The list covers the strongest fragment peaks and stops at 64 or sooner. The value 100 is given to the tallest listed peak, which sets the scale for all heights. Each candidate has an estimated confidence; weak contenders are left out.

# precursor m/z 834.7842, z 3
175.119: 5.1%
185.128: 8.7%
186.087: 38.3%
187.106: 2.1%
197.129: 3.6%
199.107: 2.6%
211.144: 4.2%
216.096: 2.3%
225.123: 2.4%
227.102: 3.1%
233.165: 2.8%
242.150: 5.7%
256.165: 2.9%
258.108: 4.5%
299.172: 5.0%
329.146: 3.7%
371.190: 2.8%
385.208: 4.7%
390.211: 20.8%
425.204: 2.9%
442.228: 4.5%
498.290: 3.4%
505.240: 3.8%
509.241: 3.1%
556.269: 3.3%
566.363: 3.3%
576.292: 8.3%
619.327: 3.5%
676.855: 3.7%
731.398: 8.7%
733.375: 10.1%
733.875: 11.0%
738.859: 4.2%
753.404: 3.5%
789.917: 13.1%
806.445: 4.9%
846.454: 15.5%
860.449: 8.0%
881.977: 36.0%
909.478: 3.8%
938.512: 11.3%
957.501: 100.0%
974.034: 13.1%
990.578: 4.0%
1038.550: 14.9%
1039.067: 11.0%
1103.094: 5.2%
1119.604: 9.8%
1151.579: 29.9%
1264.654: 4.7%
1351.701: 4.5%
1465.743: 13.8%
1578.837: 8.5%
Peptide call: GQIQEAIALINSLH[+57.0215]PELLDTNR (very likely)
Molecular formula: C108H180N32O36
Monoisotopic mass: 2501.3238 Da
Precursor mass error: +2.8 ppm
Share of listed intensity explained: 84%
Bonds covered: 18 of 21
Annotation: {"175.119": "y1", "390.211": "y3", "505.240": "y4", "731.398": "y6", "860.449": "y7", "957.501": "y8", "1151.579": "y9", "576.292": "y9++", "1264.654": "y10", "1351.701": "y11", "1465.743": "y12", "733.375": "y12++", "1578.837": "y13", "789.917": "y13++", "846.454": "y14++", "881.977": "y15++", "938.512": "y16++", "974.034": "y17++", "1038.550": "y18++", "186.087": "b2", "299.172": "b3", "556.269": "b5", "185.128": "int AI", "199.107": "int PE-CO", "216.096": "int TN", "227.102": "int PE", "242.150": "int QI", "256.165": "int AIA", "258.108": "int QE", "329.146": "int QEA", "371.190": "int IQE", "385.208": "int EAIA", "442.228": "int IQEA", "733.875": "y12++ M+1"}

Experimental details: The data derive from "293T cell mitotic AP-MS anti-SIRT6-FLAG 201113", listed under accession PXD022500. The sample was taken from Homo sapiens. The sample: strain: HEK293T; material: cells; treatment: paclitaxel (mitotic arrest); time: mitosis; medium: DMEM with 10% fetal bovine serum; extract: anti-FLAG immunoprecipitation, in-gel digest. The enzyme used for digestion was trypsin. The measurements used Q Exactive HF as the mass spectrometer and HCD for fragmentation.